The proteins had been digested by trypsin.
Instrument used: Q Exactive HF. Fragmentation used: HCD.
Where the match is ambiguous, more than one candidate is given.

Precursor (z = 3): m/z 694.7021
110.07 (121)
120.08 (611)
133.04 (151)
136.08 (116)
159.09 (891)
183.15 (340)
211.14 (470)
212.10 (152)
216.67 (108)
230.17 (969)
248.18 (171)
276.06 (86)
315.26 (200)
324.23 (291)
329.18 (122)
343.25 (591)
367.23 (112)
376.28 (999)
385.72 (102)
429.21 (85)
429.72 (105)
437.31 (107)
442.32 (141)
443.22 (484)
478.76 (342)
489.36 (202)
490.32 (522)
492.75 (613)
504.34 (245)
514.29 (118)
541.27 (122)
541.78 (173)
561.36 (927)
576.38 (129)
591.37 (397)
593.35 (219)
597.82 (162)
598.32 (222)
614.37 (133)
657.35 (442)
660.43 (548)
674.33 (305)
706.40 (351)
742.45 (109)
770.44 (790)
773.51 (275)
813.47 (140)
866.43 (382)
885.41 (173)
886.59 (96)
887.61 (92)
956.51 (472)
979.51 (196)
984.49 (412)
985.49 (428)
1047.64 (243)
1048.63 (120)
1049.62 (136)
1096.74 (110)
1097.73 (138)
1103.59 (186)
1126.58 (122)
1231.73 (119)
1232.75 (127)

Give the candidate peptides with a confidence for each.
#1 [TMT6plex]-QGQNLWFLC[Carbamidomethyl]DSQK[TMT6plex]	99%

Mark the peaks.
y1: 376.28
cleaved tag: 230.17
imm(W): 159.09
b5: 770.44
imm(F): 120.08
b6: 956.51
b4: 657.35
y3: 591.37
y5: 866.43
y4: 706.40
y2: 504.34
y6: 979.51
b7: 1103.59
imm(C(cam)): 133.04
y7: 1126.58
a5: 742.45

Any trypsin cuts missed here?
No, none.